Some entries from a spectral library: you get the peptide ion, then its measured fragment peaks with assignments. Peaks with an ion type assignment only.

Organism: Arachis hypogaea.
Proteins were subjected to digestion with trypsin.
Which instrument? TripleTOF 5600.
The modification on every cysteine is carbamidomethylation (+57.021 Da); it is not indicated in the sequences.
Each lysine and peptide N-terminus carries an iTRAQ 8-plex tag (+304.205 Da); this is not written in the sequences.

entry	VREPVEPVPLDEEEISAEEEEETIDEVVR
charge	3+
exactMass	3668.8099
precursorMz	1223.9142
m/z (Th);Abund;Annotation
1210.70;100;b(8)
1535.87;60;b(11)
326.17;58;internal EPV
831.47;58;y(7)
502.30;57;y(4)
1347.64;53;y(11)
960.49;51;y(8)
1014.59;50;b(6)
962.50;48;b(14)++ 13C
605.85;45;b(8)++
1111.62;42;b(7)
1089.56;40;y(9)
962.00;36;b(14)++
373.26;35;y(3)
1218.58;35;y(10)
730.41;35;y(6)
689.43;32;b(3)
897.50;30;b(13)++
1476.66;28;y(12)
986.59;27;a(6)
274.19;27;y(2)
885.56;27;b(5)
560.37;25;b(2)
617.32;22;y(5)
672.39;21;b(3)-NH3
1200.59;21;y(10)-H2O
END
Estimated probability: 99%